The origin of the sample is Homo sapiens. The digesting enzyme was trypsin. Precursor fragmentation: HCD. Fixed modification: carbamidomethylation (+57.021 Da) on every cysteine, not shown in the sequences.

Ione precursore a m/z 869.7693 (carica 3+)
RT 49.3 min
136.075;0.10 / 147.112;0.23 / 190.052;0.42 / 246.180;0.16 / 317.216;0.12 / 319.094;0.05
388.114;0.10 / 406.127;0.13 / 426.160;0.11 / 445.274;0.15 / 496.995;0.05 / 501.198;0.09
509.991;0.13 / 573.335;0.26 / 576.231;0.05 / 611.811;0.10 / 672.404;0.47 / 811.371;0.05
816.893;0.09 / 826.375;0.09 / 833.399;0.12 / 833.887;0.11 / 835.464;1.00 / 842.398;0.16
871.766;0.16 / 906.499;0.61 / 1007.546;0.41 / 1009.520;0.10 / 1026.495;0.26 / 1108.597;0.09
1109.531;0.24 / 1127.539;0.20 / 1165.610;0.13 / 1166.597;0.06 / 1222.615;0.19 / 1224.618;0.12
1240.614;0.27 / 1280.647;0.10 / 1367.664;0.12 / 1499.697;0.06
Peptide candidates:
1. [Acetyl]-M[Oxidation]ESLGLHTVTLSDGTTAYVQQAVK [99%]
Modified residues: acetylation on the N-terminus and oxidation on M1; Molecular formula: C112H183N29O40S; Error: -1.4 ppm; Cleavages seen: 20 of 23; From protein: Zinc finger protein 76 (ZNF76, P36508); Organism: Homo sapiens; Measured neutral mass: 2606.286 Da; Stretches of unproven order: L4-G5, L6-H7, T8-V9
Marked peaks:
imm(Y)	136.075
y1	147.112
b1	190.052
y2	246.180
y3	317.216
b2	319.094
b3-H2O	388.114
b3	406.127
y4	445.274
b4-H2O	501.198
y5	573.335
b5	576.231
b11-H2O^2	611.811
y6	672.404
b7	826.375
y7	835.464
b16-H2O^2	842.398
y8	906.499
y9	1007.546
b9	1026.495
y10	1108.597
b10-H2O	1109.531
b10	1127.539
y11	1165.610
b11-H2O	1222.615
b11	1240.614
y12	1280.647
y13	1367.664
b14	1499.697